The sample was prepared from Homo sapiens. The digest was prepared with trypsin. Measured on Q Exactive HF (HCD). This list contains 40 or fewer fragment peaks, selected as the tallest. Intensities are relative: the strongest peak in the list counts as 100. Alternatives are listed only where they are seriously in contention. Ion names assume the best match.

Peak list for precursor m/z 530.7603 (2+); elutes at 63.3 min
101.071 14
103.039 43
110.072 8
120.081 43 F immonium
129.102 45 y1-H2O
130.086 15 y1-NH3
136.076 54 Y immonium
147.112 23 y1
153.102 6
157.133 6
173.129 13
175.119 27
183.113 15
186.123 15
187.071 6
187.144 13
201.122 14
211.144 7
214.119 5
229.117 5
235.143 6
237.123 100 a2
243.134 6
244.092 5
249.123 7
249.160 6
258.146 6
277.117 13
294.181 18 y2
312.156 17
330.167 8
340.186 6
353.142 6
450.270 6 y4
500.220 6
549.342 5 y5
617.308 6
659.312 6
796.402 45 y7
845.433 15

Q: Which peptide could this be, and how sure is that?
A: {"TYSC(cam)VGVFK": "99%"}

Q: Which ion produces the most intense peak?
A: The peak at m/z 237.123 is a2: the first 2 residues (TY), charge 1+, minus CO.

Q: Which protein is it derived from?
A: Endoplasmic reticulum chaperone BiP (HSPA5, P11021), residues 38 to 46.